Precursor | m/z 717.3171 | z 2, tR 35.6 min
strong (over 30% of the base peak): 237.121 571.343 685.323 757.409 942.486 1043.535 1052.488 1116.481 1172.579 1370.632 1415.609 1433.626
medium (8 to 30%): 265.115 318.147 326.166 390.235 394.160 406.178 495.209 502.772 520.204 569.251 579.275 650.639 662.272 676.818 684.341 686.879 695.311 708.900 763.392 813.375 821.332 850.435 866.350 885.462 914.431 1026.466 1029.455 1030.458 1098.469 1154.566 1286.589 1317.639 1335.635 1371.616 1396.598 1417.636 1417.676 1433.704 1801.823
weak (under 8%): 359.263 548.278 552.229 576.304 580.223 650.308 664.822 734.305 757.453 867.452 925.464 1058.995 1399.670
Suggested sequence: M(+15.99)GISDTEFM(+15.99)TAAK
P(correct): 99%
Modifications: oxidation on M1 and oxidation on M9
Chemical formula: C59H96N14O23S2
Precursor error: -1.2 ppm
Bond coverage: 7 of 12
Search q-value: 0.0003
Order not fixed by the main ion series: G2-I3, F8-M9, T10-K13
Fragment ions: b3+ 318.147, y4+ 390.235, b5+ 520.204, y6+ 684.341, y7+ 813.375, y8+ 914.431, y9+ 1029.455, y9+ isotope 1030.458, y10-CH4SO+ 1052.488, y10-H2O+ 1098.469, y10+ 1116.481, y12+ 1286.589, parent+ 1433.626

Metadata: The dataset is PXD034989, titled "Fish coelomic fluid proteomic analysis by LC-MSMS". Proteins were subjected to digestion with trypsin. The peptides were measured on timsTOF Pro.